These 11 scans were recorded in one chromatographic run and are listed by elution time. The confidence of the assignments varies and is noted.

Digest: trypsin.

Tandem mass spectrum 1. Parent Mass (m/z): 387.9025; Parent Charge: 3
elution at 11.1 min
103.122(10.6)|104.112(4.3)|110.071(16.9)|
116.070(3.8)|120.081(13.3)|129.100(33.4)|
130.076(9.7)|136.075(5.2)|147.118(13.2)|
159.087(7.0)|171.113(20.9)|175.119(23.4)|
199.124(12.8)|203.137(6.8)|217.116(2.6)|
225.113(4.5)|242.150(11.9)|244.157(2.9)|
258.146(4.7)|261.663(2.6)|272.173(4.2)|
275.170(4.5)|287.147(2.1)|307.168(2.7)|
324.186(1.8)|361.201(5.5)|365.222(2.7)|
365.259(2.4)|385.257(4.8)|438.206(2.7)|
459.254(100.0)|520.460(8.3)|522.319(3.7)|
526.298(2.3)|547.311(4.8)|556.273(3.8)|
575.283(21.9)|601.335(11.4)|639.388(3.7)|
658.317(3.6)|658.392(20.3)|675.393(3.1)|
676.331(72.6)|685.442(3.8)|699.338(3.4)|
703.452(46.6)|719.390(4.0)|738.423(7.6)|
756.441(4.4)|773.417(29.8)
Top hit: NLLGLQHIPR via the M+1 peak
Confidence: 0.45
Fragment ions:
- 175.119: y1
- 272.173: y2
- 385.257: y3
- 522.319: y4
- 261.663: y4(2+)
- 639.388: b6
- 110.071: imm. H

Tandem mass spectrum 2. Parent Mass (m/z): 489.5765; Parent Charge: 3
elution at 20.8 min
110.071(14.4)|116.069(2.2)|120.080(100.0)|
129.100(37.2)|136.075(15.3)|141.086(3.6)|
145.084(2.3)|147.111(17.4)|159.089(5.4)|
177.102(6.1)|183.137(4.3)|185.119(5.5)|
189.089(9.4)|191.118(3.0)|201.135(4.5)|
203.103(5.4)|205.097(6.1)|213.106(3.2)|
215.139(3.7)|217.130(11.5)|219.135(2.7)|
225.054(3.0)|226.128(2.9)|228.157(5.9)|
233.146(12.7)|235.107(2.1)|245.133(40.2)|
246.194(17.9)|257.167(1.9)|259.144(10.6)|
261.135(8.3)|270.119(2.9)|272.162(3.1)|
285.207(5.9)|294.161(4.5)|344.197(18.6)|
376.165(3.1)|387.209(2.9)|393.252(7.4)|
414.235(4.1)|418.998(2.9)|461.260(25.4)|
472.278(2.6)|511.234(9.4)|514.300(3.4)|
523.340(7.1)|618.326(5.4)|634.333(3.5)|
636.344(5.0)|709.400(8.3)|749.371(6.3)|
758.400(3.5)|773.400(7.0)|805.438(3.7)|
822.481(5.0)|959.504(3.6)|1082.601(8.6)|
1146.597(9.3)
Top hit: FGDPYLHSAIAM(+15.99)K via the M+1 peak
Confidence: 0.50
Fragment ions:
- 147.111: y1
- 636.344: y6
- 773.400: y7
- 387.209: y7(2+)
- 1146.597: y10
- 205.097: b2
- 618.326: y6-H2O
- 709.400: y7-CH4SO
- 822.481: y8-CH4SO
- 1082.601: y10-CH4SO
- 177.102: a2
- 272.162: internal-SAI
- 110.071: imm. H
- 120.080: imm. F
- 136.075: imm. Y

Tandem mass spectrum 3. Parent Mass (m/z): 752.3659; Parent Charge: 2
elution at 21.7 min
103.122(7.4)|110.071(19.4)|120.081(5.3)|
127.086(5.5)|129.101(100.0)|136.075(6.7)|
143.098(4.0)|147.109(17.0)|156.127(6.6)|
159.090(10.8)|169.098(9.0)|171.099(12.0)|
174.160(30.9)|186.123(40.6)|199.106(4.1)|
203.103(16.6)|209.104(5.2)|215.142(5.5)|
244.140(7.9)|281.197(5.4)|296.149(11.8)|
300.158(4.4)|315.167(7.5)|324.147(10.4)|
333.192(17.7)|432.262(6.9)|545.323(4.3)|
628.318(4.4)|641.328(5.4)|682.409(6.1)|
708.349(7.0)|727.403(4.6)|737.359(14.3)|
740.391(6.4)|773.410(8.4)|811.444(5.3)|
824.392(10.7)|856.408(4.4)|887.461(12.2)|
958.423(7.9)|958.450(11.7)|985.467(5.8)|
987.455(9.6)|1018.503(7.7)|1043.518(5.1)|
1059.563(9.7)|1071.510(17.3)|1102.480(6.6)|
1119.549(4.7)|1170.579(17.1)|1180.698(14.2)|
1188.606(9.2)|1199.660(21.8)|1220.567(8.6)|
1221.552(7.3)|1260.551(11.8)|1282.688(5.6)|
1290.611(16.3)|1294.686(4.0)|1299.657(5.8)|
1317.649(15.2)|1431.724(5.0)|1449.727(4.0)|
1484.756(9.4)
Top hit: NVGNTMFVDEHLK
Confidence: 0.95
Calculated mass: 1502.7188 Da
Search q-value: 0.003
Residues whose order the peaks leave open: N1-V2, G3-N4, D9-K13
Fragment ions:
- 641.328: y5
- 740.391: y6
- 887.461: y7
- 1018.503: y8
- 1119.549: y9
- 1290.611: y11
- 129.101: y1-H2O
- 186.123: a2
- 110.071: imm. H
- 120.081: imm. F

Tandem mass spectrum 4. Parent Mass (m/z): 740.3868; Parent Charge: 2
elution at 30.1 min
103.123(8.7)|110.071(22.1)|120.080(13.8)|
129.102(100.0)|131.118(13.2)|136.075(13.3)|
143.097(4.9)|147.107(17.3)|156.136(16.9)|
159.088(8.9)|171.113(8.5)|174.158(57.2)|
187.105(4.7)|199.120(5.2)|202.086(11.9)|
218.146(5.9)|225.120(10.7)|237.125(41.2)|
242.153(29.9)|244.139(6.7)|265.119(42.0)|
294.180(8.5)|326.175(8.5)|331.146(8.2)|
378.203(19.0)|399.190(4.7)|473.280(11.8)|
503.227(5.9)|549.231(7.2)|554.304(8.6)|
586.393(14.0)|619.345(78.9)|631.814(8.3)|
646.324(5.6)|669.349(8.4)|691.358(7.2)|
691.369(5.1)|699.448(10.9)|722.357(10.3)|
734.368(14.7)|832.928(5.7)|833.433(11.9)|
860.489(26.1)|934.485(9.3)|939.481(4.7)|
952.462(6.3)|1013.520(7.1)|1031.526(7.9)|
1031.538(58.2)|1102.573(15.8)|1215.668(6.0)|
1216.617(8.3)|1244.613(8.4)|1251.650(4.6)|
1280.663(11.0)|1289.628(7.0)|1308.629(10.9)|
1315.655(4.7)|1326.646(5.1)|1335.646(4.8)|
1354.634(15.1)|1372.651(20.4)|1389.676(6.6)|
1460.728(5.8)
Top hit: TYLAPTVTLNN(+0.98)GSK
Confidence: 0.70
Runners-up: TYLAPTVTLN(+0.98)NGSK, probability 0.15
The doubt is over which residue is modified.
Fragment ions, taking the likeliest candidate:
- 734.368: y7
- 833.433: y8
- 934.485: y9
- 1031.538: y10
- 1102.573: y11
- 1215.668: y12
- 265.119: b2
- 378.203: b3
- 129.102: y1-H2O
- 1013.520: y10-H2O
- 1315.655: b13-H2O
- 237.125: a2
- 136.075: imm. Y

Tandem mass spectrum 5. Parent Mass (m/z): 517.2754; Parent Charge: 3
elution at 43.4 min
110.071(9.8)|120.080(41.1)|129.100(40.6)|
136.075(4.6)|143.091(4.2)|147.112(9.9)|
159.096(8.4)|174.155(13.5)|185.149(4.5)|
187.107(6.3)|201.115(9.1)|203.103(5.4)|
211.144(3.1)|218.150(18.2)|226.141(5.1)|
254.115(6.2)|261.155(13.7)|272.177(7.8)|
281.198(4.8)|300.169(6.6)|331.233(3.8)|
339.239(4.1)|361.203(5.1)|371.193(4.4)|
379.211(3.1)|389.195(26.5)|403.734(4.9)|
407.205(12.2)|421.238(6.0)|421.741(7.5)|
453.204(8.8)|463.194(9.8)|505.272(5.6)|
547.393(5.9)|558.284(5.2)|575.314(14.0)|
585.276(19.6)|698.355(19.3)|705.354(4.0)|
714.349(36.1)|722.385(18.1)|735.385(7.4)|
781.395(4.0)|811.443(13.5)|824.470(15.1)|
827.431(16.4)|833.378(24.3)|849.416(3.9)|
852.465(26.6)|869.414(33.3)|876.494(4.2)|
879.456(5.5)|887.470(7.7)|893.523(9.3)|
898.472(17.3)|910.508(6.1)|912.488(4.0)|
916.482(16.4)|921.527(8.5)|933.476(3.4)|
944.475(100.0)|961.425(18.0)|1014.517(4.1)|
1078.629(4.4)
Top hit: KPIMDEIFNTVNK via the M+1 peak
Confidence: 0.99
Calculated mass: 1547.8018 Da
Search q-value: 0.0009
Residues whose order the peaks leave open: K1-I3, M4-E6, N9-V11
Fragment ions:
- 147.112: y1
- 261.155: y2
- 575.314: y5
- 722.385: y6
- 339.239: b3
- 714.349: b6
- 827.431: b7
- 558.284: y5-NH3
- 705.354: y6-NH3
- 120.080: imm. F

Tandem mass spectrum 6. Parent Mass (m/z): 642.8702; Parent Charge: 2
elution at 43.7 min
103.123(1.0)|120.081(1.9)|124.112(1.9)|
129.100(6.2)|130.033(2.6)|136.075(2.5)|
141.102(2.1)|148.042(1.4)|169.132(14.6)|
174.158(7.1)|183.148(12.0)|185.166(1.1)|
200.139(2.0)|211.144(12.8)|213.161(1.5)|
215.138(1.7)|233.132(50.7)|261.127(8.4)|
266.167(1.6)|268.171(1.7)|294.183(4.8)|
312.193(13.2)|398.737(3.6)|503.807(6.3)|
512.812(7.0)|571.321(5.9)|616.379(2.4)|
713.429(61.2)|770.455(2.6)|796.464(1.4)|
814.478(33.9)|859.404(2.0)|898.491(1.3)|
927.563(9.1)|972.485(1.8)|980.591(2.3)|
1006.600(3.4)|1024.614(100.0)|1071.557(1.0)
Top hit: M(+15.99)LPLTPASGLIR
Confidence: 0.90
Calculated mass: 1283.7271 Da
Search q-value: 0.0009
Residues whose order the peaks leave open: M1-L2, A7-R12
Fragment ions:
- 616.379: y6
- 713.429: y7
- 814.478: y8
- 927.563: y9
- 1024.614: y10
- 512.812: y10(2+)
- 261.127: b2
- 796.464: y8-H2O
- 398.737: y8-H2O(2+)
- 1006.600: y10-H2O
- 503.807: y10-H2O(2+)
- 294.183: b3-CH4SO
- 233.132: a2
- 183.148: internal-LP-CO
- 211.144: internal-LP
- 215.138: internal-LT
- 312.193: internal-PLT

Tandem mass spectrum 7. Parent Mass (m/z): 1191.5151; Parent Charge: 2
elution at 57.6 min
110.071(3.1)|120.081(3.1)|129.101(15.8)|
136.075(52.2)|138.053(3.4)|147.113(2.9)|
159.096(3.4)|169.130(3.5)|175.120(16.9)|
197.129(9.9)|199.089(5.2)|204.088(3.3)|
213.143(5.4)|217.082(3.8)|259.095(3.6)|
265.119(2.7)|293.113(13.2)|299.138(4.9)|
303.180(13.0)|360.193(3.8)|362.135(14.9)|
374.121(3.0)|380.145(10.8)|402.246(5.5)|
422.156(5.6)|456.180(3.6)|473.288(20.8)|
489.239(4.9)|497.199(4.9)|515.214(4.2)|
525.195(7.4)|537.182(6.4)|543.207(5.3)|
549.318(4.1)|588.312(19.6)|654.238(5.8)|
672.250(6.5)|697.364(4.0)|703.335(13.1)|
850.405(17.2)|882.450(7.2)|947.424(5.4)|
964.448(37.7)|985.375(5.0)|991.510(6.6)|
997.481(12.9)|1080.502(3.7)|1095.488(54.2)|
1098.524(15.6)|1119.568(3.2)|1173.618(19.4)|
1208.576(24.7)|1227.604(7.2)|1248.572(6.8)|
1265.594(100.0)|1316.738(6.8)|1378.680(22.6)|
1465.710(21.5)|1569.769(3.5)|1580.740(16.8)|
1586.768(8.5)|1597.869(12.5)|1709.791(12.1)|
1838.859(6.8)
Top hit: ESYYEEDSLGLMNFDDAVQR via the M+1 peak
Confidence: 0.99
Calculated mass: 2380.0165 Da
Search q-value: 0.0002
Residues whose order the peaks leave open: E1-S2
Fragment ions:
- 175.120: y1
- 303.180: y2
- 402.246: y3
- 473.288: y4
- 588.312: y5
- 703.335: y6
- 850.405: y7
- 964.448: y8
- 1095.488: y9
- 1208.576: y10
- 1265.594: y11
- 1378.680: y12
- 1465.710: y13
- 1580.740: y14
- 1709.791: y15
- 217.082: b2
- 380.145: b3
- 543.207: b4
- 672.250: b5
- 947.424: y8-NH3
- 1248.572: y11-NH3
- 362.135: b3-H2O
- 525.195: b4-H2O
- 654.238: b5-H2O
- 515.214: a4
- 259.095: internal-EE
- 265.119: internal-YE-CO
- 293.113: internal-YE
- 374.121: internal-EED
- 422.156: internal-YEE
- 456.180: internal-YYE
- 537.182: internal-YEED
- 120.081: imm. F
- 136.075: imm. Y

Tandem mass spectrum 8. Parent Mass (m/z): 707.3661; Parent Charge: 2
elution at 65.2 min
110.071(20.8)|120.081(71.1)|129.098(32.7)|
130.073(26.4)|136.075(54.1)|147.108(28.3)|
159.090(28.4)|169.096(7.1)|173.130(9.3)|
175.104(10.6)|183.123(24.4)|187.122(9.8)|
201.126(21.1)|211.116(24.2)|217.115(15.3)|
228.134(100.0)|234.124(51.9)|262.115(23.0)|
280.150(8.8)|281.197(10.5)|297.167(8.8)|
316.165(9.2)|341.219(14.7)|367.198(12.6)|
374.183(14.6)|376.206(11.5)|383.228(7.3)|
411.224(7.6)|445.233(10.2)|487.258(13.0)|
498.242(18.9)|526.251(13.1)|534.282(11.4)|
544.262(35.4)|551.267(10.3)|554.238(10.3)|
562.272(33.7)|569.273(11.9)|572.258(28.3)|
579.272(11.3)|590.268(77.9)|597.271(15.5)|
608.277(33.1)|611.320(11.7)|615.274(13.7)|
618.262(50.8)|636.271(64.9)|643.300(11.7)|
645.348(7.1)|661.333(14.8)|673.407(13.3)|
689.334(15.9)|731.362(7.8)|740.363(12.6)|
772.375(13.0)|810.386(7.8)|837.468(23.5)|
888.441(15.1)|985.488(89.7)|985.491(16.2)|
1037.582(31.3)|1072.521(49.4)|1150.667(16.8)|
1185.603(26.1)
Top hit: LNLSPFELMGYK via the M+2 peak
Confidence: 0.70
Fragment ions:
- 367.198: y3
- 498.242: y4
- 611.320: y5
- 740.363: y6
- 228.134: b2
- 341.219: b3
- 411.224: b4-NH3
- 487.258: internal-PFEL
- 120.081: imm. F
- 136.075: imm. Y

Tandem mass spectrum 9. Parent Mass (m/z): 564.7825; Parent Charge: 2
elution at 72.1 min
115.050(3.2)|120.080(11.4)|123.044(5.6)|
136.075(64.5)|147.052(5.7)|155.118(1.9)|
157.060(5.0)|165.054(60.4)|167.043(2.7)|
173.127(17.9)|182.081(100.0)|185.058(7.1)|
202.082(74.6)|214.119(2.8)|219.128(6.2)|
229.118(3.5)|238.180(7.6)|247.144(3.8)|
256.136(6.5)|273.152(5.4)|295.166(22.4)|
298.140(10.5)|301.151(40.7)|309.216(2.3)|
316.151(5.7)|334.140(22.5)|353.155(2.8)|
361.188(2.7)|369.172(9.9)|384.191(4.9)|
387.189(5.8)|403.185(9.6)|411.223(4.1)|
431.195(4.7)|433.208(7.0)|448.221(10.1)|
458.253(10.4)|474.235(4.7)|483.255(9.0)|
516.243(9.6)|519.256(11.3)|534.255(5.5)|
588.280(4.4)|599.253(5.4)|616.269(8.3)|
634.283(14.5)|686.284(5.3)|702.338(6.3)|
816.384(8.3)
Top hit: SNVFADLSLY
Confidence: 0.99
Calculated mass: 1127.5499 Da
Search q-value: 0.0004
Residues whose order the peaks leave open: S1-N2, L7-S8
Fragment ions:
- 182.081: y1
- 295.166: y2
- 202.082: b2
- 301.151: b3
- 448.221: b4
- 519.256: b5
- 634.283: b6
- 185.058: b2-NH3
- 431.195: b4-NH3
- 616.269: b6-H2O
- 816.384: b8-H2O
- 214.119: internal-NV
- 229.118: internal-DL
- 247.144: internal-VF
- 298.140: internal-DLS-H2O
- 316.151: internal-DLS
- 334.140: internal-FAD
- 361.188: internal-NVF
- 387.189: internal-ADLS
- 433.208: internal-VFAD
- 120.080: imm. F
- 136.075: imm. Y

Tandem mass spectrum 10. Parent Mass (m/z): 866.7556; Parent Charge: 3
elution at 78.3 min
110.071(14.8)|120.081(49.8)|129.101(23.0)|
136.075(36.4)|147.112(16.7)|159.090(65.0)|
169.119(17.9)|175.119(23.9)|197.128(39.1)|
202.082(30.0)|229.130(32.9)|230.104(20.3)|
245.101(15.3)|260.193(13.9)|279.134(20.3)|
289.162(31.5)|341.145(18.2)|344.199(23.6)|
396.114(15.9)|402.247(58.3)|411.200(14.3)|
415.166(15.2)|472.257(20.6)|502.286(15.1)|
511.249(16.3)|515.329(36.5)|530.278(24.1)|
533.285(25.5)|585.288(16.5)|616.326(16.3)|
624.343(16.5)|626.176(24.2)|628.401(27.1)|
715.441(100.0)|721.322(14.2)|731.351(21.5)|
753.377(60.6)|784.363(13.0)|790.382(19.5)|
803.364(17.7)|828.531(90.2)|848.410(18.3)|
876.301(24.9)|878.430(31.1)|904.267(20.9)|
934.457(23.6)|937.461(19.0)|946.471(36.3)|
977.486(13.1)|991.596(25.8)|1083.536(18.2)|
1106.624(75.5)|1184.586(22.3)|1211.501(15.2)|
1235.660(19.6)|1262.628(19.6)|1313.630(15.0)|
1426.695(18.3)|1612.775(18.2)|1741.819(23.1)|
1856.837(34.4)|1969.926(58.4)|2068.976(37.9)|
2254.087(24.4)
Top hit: (+26.02)-LGFWVIDEADLETHGVQEPFNR
Confidence: 0.80
Fragment ions:
- 175.119: y1
- 289.162: y2
- 533.285: y4
- 790.382: y6
- 946.471: y8
- 1083.536: y9
- 1184.586: y10
- 1313.630: y11
- 1426.695: y12
- 1612.775: y14
- 1741.819: y15
- 1856.837: y16
- 1969.926: y17
- 2068.976: y18
- 197.128: b2
- 344.199: b3
- 530.278: b4
- 502.286: a4
- 110.071: imm. H
- 120.081: imm. F
- 159.090: imm. W

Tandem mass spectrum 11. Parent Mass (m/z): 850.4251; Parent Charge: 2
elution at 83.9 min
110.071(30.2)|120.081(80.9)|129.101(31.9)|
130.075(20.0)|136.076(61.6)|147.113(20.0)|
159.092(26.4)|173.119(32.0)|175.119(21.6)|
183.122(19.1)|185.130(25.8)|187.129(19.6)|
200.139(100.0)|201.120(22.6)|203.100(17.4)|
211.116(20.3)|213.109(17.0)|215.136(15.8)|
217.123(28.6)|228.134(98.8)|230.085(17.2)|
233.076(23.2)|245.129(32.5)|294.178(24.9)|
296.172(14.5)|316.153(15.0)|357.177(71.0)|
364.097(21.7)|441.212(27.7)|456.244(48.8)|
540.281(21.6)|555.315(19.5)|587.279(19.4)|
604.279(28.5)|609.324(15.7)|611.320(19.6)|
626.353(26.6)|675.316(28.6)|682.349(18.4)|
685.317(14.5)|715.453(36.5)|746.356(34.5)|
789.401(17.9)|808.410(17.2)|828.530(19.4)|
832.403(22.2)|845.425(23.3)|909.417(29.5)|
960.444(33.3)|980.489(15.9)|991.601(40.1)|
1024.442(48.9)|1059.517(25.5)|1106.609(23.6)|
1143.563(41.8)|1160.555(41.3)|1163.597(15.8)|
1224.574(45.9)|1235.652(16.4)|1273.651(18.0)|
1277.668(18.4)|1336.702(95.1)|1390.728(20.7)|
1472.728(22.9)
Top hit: VQDTIYDELLSEFK
Confidence: 0.45
Fragment ions:
- 147.113: y1
- 294.178: y2
- 980.489: y8
- 1143.563: y9
- 1472.728: y12
- 228.134: b2
- 129.101: y1-H2O
- 1059.517: b9-H2O
- 200.139: a2
- 120.081: imm. F
- 136.076: imm. Y